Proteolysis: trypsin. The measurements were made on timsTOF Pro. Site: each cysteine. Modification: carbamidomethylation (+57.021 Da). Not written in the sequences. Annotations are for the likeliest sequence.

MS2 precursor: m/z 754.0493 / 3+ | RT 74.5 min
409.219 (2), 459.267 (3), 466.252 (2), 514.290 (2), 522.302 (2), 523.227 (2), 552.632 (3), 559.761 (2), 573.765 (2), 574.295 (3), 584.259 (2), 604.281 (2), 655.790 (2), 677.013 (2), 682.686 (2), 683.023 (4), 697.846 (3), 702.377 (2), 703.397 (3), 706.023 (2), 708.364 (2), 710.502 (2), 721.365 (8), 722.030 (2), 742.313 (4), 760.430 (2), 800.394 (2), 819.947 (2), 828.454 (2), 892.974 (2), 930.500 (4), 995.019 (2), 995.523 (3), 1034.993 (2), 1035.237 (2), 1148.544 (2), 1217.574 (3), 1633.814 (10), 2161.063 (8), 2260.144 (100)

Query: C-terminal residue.
Arginine (R).

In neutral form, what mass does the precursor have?
The neutral mass is 2259.126 Da, from (m/z − 1.00728) × 3.

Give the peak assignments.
[(459.267, "y4"), (574.295, "y5 +D"), (702.377, "y6 +K"), (409.219, "y7^2+ +D"), (930.500, "y8 +I"), (522.302, "y9^2+ +L"), (828.454, "y15^2+"), (892.974, "y16^2+ +E"), (995.019, "y18^2+ +GF"), (682.686, "y19^3+ +G"), (2161.063, "y20 +N[Deamidated]"), (742.313, "b7"), (573.765, "b11^2+"), (1217.574, "b12 +A"), (800.394, "y7-NH3"), (819.947, "y15-NH3^2+"), (1034.993, "b20-NH3^2+"), (2260.144, "prec"), (995.523, "y18^2+ isotope")]

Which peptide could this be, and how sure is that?
VN[Deamidated]GGFEHSGLFALIDKDGNIR
Conf.: 95%